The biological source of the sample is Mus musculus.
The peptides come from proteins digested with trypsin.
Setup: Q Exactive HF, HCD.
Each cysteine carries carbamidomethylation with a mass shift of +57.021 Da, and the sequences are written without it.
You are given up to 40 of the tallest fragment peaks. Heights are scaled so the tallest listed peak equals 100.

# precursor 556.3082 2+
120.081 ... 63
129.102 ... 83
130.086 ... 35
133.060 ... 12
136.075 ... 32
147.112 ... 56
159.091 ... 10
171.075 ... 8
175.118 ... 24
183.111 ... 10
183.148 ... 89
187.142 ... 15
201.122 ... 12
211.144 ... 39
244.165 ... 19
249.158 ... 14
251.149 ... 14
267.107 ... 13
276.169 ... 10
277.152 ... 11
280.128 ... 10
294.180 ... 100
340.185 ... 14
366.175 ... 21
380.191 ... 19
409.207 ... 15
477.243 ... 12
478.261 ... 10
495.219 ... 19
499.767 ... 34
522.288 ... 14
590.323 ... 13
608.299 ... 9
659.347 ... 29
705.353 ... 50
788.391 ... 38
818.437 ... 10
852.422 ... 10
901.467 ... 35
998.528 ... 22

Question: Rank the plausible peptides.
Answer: IPIEHLDFK
How sure: 99%

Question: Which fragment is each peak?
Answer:
y1	147.112
y2	294.180
y3	409.207
y4	522.288
y5	659.347
y6	788.391
y7	901.467
y8	998.528
y8²⁺	499.767
b2	211.144
b5	590.323
b7	818.437
y1-H2O	129.102
y1-NH3	130.086
y2-H2O	276.169
y2-NH3	277.152
a2	183.148
internal HL	251.149
internal EH	267.107
internal PIE	340.185
internal HLD	366.175
internal IEH	380.191
internal PIEH	477.243
internal EHLD	495.219
internal PIEHLD	705.353
imm. F	120.081

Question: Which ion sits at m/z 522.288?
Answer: m/z 522.288, ion y4, the last 4 residues (LDFK), charge 1+.

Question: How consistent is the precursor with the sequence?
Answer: That is an error of -4.9 ppm, since the calculated m/z is 556.3109.

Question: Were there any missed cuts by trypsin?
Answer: There are none.

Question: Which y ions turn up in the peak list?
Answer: y1, y2, y3, y4, y5, y6, y7 and y8.